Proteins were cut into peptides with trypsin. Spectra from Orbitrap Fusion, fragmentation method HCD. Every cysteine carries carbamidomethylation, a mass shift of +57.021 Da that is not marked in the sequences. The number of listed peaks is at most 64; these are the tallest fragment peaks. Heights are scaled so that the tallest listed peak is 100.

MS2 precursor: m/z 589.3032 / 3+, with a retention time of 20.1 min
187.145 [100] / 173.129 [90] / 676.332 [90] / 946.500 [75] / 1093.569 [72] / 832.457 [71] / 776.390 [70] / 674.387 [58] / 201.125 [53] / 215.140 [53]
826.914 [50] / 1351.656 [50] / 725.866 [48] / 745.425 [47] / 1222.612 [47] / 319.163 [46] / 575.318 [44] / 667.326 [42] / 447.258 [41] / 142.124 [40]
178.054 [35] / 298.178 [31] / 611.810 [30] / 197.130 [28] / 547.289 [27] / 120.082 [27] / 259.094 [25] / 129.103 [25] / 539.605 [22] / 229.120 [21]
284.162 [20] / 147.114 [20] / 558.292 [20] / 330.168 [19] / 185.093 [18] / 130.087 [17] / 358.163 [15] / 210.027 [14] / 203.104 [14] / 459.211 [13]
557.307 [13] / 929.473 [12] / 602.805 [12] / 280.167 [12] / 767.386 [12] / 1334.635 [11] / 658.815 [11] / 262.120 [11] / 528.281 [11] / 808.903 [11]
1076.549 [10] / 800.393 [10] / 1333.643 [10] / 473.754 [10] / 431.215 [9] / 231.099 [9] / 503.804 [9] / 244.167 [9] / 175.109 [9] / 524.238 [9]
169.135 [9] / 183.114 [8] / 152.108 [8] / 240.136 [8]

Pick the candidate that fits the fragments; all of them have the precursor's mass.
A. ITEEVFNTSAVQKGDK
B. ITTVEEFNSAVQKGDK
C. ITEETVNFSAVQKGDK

Answer: B

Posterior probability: 99%
Labelled peaks: 120.082 imm(F) | 129.103 y1-18 | 130.087 y1-17 | 147.114 y1 | 173.129 int TV-28 | 175.109 int TT-28 | 183.114 int TV-18 | 185.093 int TT-18 | 187.145 a2 | 197.130 b2-18 | 201.125 int TV | 203.104 int TT | 215.140 b2 | 229.120 int VE | 231.099 int EE-28 | 259.094 int EE | 262.120 int FN | 298.178 b3-18 | 319.163 y3 | 330.168 int TVE | 358.163 int VEE | 431.215 int TTVE | 447.258 y4 | 459.211 int TVEE | 473.754 y9(2+) | 547.289 y10(2+) | 557.307 y5-18 | 558.292 y5-17 | 575.318 y5 | 602.805 y11-18(2+) | 611.810 y11(2+) | 667.326 y12-18(2+) | 674.387 y6 | 676.332 y12(2+) | 725.866 y13(2+) | 745.425 y7 | 767.386 y14-18(2+) | 776.390 y14(2+) | 826.914 y15(2+) | 832.457 y8 | 929.473 y9-17 | 946.500 y9 | 1076.549 y10-17 | 1093.569 y10 | 1222.612 y11 | 1333.643 y12-18 | 1334.635 y12-17 | 1351.656 y12